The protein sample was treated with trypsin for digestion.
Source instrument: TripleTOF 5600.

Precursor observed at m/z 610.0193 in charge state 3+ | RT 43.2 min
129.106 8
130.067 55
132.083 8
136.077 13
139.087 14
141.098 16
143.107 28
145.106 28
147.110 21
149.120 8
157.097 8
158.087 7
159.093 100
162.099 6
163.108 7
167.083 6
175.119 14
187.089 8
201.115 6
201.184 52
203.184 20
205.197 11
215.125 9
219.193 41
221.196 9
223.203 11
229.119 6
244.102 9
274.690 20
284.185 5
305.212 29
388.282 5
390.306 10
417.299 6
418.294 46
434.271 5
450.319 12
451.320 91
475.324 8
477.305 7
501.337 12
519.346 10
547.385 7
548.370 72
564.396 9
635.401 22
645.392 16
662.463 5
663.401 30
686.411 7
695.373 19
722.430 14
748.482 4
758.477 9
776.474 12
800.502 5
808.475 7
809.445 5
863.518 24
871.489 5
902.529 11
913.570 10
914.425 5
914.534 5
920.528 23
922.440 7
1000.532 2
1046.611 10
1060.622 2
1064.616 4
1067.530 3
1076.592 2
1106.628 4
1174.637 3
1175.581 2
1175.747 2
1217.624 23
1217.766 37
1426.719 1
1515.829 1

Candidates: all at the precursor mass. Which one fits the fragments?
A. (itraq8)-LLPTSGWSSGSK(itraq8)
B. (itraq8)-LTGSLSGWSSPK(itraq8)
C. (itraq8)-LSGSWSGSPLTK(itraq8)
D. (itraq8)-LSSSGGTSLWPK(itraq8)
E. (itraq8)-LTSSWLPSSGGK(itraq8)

B fits best.

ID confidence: 0.99
Explained peaks: imm(W) at 159.093, y2^2+ at 274.690, cleaved tag at 305.212, a1 at 390.306, b1 at 418.294, y1 at 451.320, b2-H2O at 501.337, b2 at 519.346, y2 at 548.370, y3 at 635.401, b4-H2O at 645.392, b4 at 663.401, y4 at 722.430, a5 at 748.482, b5-H2O at 758.477, b5 at 776.474, b6 at 863.518, b7-H2O at 902.529, b7 at 920.528, b8 at 1106.628